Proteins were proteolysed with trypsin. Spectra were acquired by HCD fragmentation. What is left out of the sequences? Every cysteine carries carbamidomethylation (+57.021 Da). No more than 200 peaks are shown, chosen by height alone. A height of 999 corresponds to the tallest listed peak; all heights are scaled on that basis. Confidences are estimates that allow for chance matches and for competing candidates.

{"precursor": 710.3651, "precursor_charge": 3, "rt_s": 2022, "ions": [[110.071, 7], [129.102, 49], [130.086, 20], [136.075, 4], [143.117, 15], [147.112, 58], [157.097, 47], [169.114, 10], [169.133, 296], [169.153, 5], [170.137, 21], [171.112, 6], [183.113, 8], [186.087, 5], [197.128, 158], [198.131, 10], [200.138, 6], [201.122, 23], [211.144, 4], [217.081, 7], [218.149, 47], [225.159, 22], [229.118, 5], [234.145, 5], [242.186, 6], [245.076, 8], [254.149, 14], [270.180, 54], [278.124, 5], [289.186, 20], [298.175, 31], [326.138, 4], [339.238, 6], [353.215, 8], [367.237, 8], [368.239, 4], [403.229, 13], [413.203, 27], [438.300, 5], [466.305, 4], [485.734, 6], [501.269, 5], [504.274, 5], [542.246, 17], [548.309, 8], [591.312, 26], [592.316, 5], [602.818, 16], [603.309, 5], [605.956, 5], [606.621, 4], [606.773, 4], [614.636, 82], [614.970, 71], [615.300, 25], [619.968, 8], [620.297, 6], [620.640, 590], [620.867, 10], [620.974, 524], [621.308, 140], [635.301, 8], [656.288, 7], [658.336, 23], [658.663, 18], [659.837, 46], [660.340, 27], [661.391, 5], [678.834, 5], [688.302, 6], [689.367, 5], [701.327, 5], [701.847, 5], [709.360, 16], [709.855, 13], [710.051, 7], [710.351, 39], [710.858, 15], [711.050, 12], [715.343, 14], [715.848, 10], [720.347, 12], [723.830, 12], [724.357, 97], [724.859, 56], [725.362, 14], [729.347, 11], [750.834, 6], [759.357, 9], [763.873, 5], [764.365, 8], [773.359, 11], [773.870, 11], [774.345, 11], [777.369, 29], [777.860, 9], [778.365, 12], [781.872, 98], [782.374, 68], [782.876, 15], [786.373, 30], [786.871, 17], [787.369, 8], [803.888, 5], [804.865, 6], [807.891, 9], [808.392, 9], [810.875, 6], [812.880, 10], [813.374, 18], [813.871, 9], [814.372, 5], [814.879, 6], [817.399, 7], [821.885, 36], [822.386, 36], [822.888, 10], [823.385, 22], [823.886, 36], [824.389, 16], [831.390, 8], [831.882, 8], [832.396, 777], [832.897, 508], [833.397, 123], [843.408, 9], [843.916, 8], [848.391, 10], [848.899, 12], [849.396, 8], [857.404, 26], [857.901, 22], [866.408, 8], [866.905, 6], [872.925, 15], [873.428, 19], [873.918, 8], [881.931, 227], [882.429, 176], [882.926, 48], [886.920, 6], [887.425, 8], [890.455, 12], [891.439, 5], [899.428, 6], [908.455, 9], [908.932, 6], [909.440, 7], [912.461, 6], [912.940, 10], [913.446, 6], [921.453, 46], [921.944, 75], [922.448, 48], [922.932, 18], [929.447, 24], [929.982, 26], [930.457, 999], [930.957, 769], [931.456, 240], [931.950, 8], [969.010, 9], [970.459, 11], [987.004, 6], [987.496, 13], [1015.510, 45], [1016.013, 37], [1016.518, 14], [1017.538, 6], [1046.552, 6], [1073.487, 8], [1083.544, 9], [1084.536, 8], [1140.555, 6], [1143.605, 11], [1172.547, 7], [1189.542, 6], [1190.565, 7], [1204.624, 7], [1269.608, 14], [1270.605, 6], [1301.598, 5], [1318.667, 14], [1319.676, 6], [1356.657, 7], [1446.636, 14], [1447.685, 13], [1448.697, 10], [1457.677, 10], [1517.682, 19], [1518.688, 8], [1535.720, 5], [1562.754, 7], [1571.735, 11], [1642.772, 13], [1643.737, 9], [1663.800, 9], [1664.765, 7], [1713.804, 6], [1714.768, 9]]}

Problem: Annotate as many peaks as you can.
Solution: 129.102 = a2; 130.086 = y1-NH3; 143.117 = int. GI-CO; 147.112 = y1; 157.097 = b2; 169.133 = int. PV-CO; 170.137 = int. PV-CO M+1; 171.112 = int. GI; 186.087 = int. NA; 197.128 = int. PV; 198.131 = int. PV M+1; 200.138 = y2-H2O; 201.122 = y2-NH3; 211.144 = int. IP; 217.081 = int. TD; 218.149 = y2; 242.186 = a3; 245.076 = int. DE; 270.180 = b3; 289.186 = y3; 298.175 = int. PVT; 339.238 = a4; 367.237 = b4; 368.239 = b4 M+1; 403.229 = y4; 413.203 = int. PVTD; 466.305 = b5; 504.274 = y5; 542.246 = int. PVTDE; 591.312 = y6; 592.316 = y6 M+1; 602.818 = y12^2; 620.640 = y18^3; 620.974 = y18^3 M+1; 621.308 = y18^3 M+2; 656.288 = int. PVTDEN; 658.336 = y19^3; 659.837 = y13^2; 660.340 = y13^2 M+1; 720.347 = y7; 724.357 = y14^2; 724.859 = y14^2 M+1; 725.362 = y14^2 M+2; 759.357 = y8-H2O; 773.359 = y15-NH3^2; 777.369 = y8; 781.872 = y15^2; 782.374 = y15^2 M+1; 782.876 = y15^2 M+2; 823.886 = y16-NH3^2; 824.389 = y16-NH3^2 M+1; 832.396 = y16^2; 832.897 = y16^2 M+1; 833.397 = y16^2 M+2; 872.925 = y17-H2O^2; 873.428 = y9-NH3; 881.931 = y17^2; 882.429 = y17^2 M+1; 882.926 = y17^2 M+2; 890.455 = y9; 921.453 = y18-H2O^2; 921.944 = y18-NH3^2; 922.448 = y18-NH3^2 M+1; 930.457 = y18^2; 930.957 = y18^2 M+1; 931.456 = y18^2 M+2; 931.950 = y18^2 M+3; 987.004 = y19^2; 1015.510 = y20^2; 1016.013 = y20^2 M+1; 1016.518 = y20^2 M+2; 1046.552 = y10; 1204.624 = y12; 1318.667 = y13; 1319.676 = y13 M+1

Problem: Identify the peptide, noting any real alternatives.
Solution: VGIPVTDENGTRLGESTNAAK
How sure: 0.99